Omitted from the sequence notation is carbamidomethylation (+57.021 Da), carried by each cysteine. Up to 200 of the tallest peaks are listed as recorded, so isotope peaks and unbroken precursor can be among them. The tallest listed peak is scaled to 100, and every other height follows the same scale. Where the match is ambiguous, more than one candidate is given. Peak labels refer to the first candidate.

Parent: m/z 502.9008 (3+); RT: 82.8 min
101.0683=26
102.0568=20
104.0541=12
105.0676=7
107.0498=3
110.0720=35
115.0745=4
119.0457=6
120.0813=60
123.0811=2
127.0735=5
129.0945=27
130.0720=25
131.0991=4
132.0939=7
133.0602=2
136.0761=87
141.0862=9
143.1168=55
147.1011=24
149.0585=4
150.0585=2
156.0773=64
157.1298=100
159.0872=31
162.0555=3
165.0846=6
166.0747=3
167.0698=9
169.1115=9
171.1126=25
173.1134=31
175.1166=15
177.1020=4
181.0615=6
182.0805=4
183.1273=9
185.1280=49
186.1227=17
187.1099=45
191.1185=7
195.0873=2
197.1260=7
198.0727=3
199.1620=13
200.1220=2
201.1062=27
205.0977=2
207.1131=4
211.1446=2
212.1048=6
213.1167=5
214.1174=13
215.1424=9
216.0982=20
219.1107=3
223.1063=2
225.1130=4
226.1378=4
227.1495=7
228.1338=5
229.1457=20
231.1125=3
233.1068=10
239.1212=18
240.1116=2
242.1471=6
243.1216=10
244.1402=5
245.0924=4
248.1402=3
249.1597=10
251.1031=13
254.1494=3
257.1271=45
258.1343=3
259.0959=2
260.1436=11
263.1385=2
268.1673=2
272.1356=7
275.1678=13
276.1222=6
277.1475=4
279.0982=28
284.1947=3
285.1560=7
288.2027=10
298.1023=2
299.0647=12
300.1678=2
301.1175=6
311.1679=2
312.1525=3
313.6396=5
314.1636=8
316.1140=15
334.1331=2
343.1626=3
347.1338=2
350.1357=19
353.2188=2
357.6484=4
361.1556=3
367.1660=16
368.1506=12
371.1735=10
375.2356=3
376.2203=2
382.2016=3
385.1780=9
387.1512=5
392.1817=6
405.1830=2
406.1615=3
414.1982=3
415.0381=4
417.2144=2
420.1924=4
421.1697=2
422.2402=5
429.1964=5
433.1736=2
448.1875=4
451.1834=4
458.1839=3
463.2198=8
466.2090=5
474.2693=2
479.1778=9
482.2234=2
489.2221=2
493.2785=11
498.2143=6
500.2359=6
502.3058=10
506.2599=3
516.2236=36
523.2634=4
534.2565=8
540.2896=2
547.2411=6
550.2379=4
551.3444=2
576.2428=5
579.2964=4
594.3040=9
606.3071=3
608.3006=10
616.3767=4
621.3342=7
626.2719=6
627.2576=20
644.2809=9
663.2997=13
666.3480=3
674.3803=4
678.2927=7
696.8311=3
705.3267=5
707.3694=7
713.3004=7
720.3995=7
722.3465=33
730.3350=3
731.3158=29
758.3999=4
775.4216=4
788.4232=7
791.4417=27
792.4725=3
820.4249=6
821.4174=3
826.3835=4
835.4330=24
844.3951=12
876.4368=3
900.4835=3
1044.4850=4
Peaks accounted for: 104.0541 (M immonium); 110.0720 (H immonium); 136.0761 (Y immonium); 156.0773 (y1); 185.1280 (b2); 257.1271 (y2); 298.1023 (internal DAE-H2O); 313.6396 (y5-H2O 2+); 316.1140 (internal DAE); 350.1357 (internal YDA); 357.6484 (y6-NH3 2+); 361.1556 (internal MQT); 385.1780 (y3); 392.1817 (internal LYD); 429.1964 (internal DAEL); 463.2198 (b4); 479.1778 (internal YDAE); 498.2143 (y4-H2O); 506.2599 (a5); 516.2236 (y4); 534.2565 (b5); 626.2719 (y5-H2O); 627.2576 (y5-NH3); 644.2809 (y5); 663.2997 (b6); 713.3004 (y6-H2O); 731.3158 (y6); 826.3835 (y7-H2O); 844.3951 (y7); 1044.4850 (y9)
What it could be:
#1 ALYDAELSQMQTH [0.99]
Molecular formula: C64H99N17O23S; Precursor mass error: -1.0 ppm; Explained intensity: 28%; Cleavages seen: 10 of 12; Observed mass: 1505.681 Da; Order not shown by the fragments: A1-L2, Y3-D4

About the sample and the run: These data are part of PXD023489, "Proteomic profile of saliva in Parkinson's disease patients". The sample under study is from Homo sapiens. The sample: material: saliva. The proteins were cleaved with trypsin. Mass spectrometer used: Q Exactive.